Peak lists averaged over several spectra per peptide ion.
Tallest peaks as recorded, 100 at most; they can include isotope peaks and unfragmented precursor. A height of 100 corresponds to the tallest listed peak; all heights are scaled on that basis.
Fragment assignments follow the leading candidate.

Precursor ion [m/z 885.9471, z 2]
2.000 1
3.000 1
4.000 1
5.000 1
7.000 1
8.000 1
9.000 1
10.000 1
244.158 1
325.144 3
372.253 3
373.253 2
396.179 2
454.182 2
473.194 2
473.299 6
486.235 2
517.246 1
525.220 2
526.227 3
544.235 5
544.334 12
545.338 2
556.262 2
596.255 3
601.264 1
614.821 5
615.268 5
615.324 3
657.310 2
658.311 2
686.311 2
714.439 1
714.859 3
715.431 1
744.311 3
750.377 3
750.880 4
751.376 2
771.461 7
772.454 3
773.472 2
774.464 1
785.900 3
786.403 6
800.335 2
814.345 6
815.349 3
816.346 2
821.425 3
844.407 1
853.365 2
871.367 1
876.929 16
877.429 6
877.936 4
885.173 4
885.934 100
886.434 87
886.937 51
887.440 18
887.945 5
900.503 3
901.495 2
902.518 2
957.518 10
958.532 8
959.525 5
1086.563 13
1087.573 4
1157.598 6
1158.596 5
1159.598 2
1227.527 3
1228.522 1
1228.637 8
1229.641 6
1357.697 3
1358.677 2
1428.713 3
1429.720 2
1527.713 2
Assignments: b4-H2O+ (325.144), y3+ (372.253), b5-H2O+ (396.179), y4+ (473.299), b6-H2O+ (525.220), y5+ (544.334), y5+ 13C (545.338), b7-H2O+ (596.255), y13++ (614.821), y13++ 13C (615.324), y7+ (714.439), y15++ (714.859), y16++ (750.377), y16++ 13C (750.880), y16++ 13C2 (751.376), y8+ (771.461), y8+ 13C (772.454), y17++ (785.900), y17++ 13C (786.403), b9+ (814.345), b9+ 13C (815.349), b9+ 13C2 (816.346), b10-H2O+ (853.365), b10+ (871.367), p-H2O++ (876.929), p-H2O++ 13C (877.429), p-H2O++ 13C2 (877.936), p++ (885.934), p++ 13C (886.434), p++ 13C2 (886.937), p++ 13C3 (887.440), y9+ (900.503), y9+ 13C (901.495), y10+ (957.518), y10+ 13C (958.532), y10+ 13C2 (959.525), y11+ (1086.563), y11+ 13C (1087.573), y12+ (1157.598), y12+ 13C (1158.596), y12+ 13C2 (1159.598), b14+ (1227.527), b14+ 13C (1228.522), y13+ (1228.637), y13+ 13C (1229.641), y15+ (1428.713), y15+ 13C (1429.720), b17+ (1527.713)
Possible sequences:
1. EAAAAEAAEGEGAVATKPK, 99%
Formula: C74H123N21O29 | Intensity explained: 87% | Bonds covered: 14 of 18 | Stretches of unproven order: E1-A2, A5-E6, A13-V14, P18-K19

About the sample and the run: The material is from Zea mays. Fragmentation: CID.